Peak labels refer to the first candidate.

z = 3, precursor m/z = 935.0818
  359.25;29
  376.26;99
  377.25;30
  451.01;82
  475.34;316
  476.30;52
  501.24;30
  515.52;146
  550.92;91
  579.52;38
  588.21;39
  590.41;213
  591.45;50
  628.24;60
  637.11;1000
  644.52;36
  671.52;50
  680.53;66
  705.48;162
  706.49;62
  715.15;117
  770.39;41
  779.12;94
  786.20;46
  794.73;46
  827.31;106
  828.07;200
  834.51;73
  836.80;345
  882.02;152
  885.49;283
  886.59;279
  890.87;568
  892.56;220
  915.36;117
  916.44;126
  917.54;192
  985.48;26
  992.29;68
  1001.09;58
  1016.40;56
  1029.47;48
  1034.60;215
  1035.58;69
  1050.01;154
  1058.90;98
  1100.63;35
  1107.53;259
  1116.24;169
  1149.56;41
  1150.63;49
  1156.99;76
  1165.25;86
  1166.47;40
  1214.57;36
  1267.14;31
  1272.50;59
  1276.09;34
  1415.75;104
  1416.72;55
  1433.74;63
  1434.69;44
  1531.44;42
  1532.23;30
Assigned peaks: y1 +K[+229.1629] at 376.26 | y2 +V at 475.34 | y3 +D at 590.41 | y4 +D at 705.48 | y5 +E at 834.51 | y7 +EA at 1034.60 | y8 +D at 1149.56 | b3 +[+229.1629]-ERE at 644.52 | b6^2 +AAN at 451.01 | b7 +E at 1029.47 | b7^2 at 515.52 | b8 +A at 1100.63 | b8^2 at 550.92 | b9^2 +G at 579.52 | b10 +D at 1272.50 | b10^2 at 637.11 | b13^2 +S[+79.9663]SQ at 828.07 | b14^2 +D at 885.49 | b16^2 +EA at 985.48 | b17^2 +E at 1050.01 | b18^2 +D at 1107.53 | b19^2 +D at 1165.25 | y11-H3PO4 at 1433.74 | b11-H3PO4^2 at 671.52 | b12-H3PO4^2 at 715.15 | b13-H3PO4^2 at 779.12 | b14-H3PO4^2 at 836.80 | b18-H3PO4^2 at 1058.90 | b19-H3PO4^2 at 1116.24 | y1 iso1 at 377.25 | y2 iso1 at 476.30 | y3 iso1 at 591.45 | y4 iso1 at 706.49 | y7 iso1 at 1035.58 | y11-H3PO4 iso1 at 1434.69
Suggested sequence: [+229.1629]-EREAANEAGDS[+79.9663]SQDEAEDDVK[+229.1629]
Probability correct: 0.55
Not ruled out: [+229.1629]-EREAANEAGDSS[+79.9663]QDEAEDDVK[+229.1629] (confidence 0.45)
From protein: DNA-directed RNA polymerase III subunit RPC5 (POLR3E, Q9NVU0); Location: 151-171; Protein's organism: Homo sapiens; Precursor neutral mass: 2802.224 Da

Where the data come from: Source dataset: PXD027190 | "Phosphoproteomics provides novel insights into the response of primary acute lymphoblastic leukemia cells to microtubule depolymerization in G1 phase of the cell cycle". The biological source of the sample is Homo sapiens. Recorded for this sample: strain: ALL-5 primary acute lymphoblastic leukemia cells; material: cells (G1 phase, elutriated); health: acute lymphoblastic leukemia; medium: Iscove's Modified Dulbecco's Medium with supplements; extract: phosphopeptide enriched (TiO2 and Fe-NTA). Peptides were generated by digestion with trypsin. Analysis was carried out on Orbitrap Fusion Lumos. Fragment tolerance: 0.5 m/z.